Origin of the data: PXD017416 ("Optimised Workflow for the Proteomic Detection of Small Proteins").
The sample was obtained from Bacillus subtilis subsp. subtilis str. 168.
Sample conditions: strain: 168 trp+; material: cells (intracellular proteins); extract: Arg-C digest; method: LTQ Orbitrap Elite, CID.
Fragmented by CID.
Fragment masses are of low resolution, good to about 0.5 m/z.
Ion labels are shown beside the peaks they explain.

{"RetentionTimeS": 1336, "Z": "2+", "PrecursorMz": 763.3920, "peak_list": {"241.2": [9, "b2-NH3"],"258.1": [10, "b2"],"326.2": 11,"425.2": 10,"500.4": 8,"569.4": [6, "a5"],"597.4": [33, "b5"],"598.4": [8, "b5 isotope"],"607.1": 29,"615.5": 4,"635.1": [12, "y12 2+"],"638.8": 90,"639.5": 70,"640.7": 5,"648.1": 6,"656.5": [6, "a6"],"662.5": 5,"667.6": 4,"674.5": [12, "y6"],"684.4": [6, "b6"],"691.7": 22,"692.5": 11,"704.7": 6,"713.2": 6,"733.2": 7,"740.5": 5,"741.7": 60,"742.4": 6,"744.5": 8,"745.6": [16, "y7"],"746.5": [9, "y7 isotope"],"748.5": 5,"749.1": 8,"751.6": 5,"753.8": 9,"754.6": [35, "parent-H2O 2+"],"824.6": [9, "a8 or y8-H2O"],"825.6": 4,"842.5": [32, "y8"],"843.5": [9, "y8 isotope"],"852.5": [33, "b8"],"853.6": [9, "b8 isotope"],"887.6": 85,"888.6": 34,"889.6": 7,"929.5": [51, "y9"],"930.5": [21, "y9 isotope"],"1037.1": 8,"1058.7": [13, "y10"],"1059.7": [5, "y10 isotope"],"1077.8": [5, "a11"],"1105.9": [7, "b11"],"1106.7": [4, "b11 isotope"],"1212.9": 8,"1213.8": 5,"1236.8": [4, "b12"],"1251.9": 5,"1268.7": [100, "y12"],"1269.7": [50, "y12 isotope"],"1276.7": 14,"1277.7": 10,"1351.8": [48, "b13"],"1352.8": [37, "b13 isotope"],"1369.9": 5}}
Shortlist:
  TRPIESPAPGVMDR (99%)
Modifications: none; Chemical formula: C64H108N20O21S; Precursor error: -1.6 ppm; Explained intensity: 51%; Backbone bonds with an ion: 9 of 13; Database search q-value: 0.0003; Protein: ATP synthase subunit alpha (atpA, P37808); Protein positions: 126-139; Measured neutral mass: 1524.769 Da; Residues the ladder does not order: T1-R2, P3-I4, P9-V11